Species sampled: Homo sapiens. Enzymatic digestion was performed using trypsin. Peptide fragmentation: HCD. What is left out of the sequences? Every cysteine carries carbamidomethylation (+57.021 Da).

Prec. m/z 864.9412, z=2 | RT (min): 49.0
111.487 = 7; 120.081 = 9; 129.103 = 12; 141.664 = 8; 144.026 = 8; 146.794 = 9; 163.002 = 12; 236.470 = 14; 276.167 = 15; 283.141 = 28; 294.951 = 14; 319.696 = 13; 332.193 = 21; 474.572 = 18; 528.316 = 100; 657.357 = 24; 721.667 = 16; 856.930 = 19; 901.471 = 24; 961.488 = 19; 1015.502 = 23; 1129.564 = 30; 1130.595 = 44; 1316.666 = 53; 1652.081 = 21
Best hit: AASALWNNMLEPVGQK
Match confidence: highly likely, 90%
Other possibilities: nothing close
PTMs: none
Calculated mass: 1727.8665 Da
Mass error: +0.8 ppm
Intensity explained: 43%
From protein: Phospholipase B1, membrane-associated (PLB1, Q6P1J6)
Measured neutral mass: 1727.868 Da
Identified fragments: y1-H2O = 129.103 | b4-H2O = 283.141 | y3 = 332.193 | y5 = 528.316 | y6 = 657.357 | y8 = 901.471 | y10 = 1129.564